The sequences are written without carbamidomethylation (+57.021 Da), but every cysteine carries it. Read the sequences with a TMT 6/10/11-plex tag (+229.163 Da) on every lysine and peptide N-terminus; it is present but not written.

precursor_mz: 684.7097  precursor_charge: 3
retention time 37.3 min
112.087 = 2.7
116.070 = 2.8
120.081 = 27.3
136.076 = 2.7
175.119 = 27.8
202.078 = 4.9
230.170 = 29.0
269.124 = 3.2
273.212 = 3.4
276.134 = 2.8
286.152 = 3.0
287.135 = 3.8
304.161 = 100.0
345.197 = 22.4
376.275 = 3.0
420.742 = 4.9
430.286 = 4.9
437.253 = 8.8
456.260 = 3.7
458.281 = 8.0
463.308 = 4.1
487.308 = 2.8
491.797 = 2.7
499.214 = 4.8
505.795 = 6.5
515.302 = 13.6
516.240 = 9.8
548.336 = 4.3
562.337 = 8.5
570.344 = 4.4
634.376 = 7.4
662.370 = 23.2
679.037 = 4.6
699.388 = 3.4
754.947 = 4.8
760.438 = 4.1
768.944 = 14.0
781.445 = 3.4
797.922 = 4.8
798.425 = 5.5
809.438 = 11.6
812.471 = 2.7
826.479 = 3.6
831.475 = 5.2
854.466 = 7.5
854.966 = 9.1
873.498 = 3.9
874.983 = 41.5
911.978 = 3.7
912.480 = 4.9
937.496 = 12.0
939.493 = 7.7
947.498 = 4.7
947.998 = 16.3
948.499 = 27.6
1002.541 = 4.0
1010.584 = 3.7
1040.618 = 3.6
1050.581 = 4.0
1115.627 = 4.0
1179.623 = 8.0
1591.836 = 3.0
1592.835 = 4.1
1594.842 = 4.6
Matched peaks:
112.087	R-NH3 immonium
120.081	F immonium
175.119	y1
230.170	whole tag
276.134	int FQ
286.152	y2-H2O
287.135	y2-NH3
304.161	y2
345.197	b1
430.286	a2
437.253	y5 2+
458.281	b2
487.308	a3
499.214	y4-NH3
515.302	b3
516.240	y4
570.344	int KPD
634.376	a4
662.370	b4
679.037	precursor-NH3 3+
699.388	int EKPD
760.438	b9-NH3 2+
768.944	b9 2+
781.445	a5
797.922	y11 2+
798.425	y11 2+ 13C
809.438	b5
854.466	y12 2+
854.966	y12 2+ 13C
873.498	y5
874.983	b11 2+
937.496	b6
1002.541	y6
1050.581	b7
1115.627	y7
1179.623	b8
1594.842	y11
Best candidate: DIGFFQLEKPDER
Chance of being right: 0.99
Alternatives: nothing close
Modified residues: only the fixed ones; Elemental formula: C88[13C]8H148N20[15N]2O27; Calculated monoisotopic mass: 2051.1093 Da; Precursor error: -1.0 ppm; Explained intensity: 75%; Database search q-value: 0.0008; Neutral mass: 2051.107 Da; Order taken from the database: P10-D11

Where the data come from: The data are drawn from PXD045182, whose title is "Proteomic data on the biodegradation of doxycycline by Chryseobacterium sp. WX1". Material from Chryseobacterium sp. P567 was analysed. The sample: strain: WX1; material: cells; time: 24 h; medium: doxycycline degradation medium. Protease: trypsin. The measurements used Orbitrap Exploris 480 as the mass spectrometer and HCD for fragmentation.